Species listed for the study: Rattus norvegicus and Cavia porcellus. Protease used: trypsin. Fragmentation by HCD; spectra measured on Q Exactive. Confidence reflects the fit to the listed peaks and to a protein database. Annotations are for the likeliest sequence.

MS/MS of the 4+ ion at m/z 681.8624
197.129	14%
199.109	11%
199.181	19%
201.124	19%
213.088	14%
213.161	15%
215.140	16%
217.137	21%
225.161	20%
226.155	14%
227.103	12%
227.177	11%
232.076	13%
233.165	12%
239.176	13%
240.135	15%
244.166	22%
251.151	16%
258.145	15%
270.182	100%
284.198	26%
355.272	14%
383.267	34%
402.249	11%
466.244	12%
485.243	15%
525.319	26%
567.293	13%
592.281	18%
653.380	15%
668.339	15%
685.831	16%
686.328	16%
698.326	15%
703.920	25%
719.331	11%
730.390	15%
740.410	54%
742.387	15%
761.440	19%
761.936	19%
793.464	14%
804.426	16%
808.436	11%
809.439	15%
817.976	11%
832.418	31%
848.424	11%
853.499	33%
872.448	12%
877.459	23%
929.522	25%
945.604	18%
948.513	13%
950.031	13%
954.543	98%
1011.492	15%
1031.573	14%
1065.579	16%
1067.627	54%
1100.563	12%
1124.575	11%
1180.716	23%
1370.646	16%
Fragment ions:
ion	m/z
y8	945.604
y11(2+) +FGR	653.380
y12(2+) +T	703.920
y13(2+) +D	761.440
y14(2+) +L	817.976
y16(2+) +TY	950.031
y17(2+) +Y	1031.573
y13(2+)+i	761.936
Hits: {"APDELHYTYLDTFGRPVIVAYKR": "90%"}
PTMs: none
Formula: C127H190N32O35
Monoisotopic mass: 2723.4071 Da
Mass error: +4.9 ppm
Explained intensity: 10%
Cleavages seen: 7 of 22
Protein: Dolichyl-diphosphooligosaccharide--protein glycosyltransferase subunit 1 (RPN1, H0V2D5)
Location: 392-414
Protein's organism: Cavia porcellus